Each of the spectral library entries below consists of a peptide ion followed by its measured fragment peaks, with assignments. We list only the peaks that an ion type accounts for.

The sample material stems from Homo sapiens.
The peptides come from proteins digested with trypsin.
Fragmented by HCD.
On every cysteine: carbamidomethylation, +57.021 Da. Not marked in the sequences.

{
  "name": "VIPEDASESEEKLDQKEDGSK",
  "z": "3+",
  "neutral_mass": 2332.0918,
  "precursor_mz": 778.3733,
  "mz": [185.16,213.16,291.17,342.13,357.18,406.19,413.17,535.24,629.24,663.33,707.65,746.86,774.36,791.38,811.38,854.89,890.41,906.41,928.44,939.42,947.93,1012.45,1019.50,1051.97,1060.98,1147.59,1492.70],
  "intensity": [393,101,118,110,16,59,75,50,19,40,999,49,38,79,29,71,117,89,84,38,242,144,64,63,588,44,36],
  "label": ["a2","b2","y3","int. PED","int. LDQ","y4","int. PEDA","y5","int. PEDASE","y6","y19^3+","y13^2+","y7-NH3","y7","y14^2+","y15^2+","y16^2+","y8","b9","y17-NH3^2+","y17^2+","y18^2+","y9","y19-H2O^2+","y19^2+","y10","y13"]
}
Confidence: very high

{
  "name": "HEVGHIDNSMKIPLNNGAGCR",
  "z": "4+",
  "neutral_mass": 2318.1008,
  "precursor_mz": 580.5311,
  "mz": [175.12,183.15,211.14,230.08,239.11,260.14,267.11,280.63,325.19,366.18,392.17,394.69,423.20,451.71,463.21,479.73,486.22,495.22,520.23,532.26,542.25,560.26,617.24,624.79,634.27,681.34,731.29,748.31,788.36,861.40,941.42,958.45,1071.53,1120.48],
  "intensity": [268,333,87,96,89,103,280,303,81,79,233,317,165,141,125,159,277,447,488,170,73,486,99,125,389,187,140,541,78,260,146,999,132,139],
  "label": ["y1","int. IP-CO","int. IP","int. DN","a2","int. MK","b2","b5^2+","int. PLN","b3","y3","b7^2+","b4","b8^2+","y4","y9^2+","b9-H2O^2+","b9^2+","y5","a5","b5-H2O","b5","y6-NH3","b11^2+","y6","b12^2+","y7-NH3","y7","b7","y8","y9-NH3","y9","y10","b10"]
}
Confidence: very high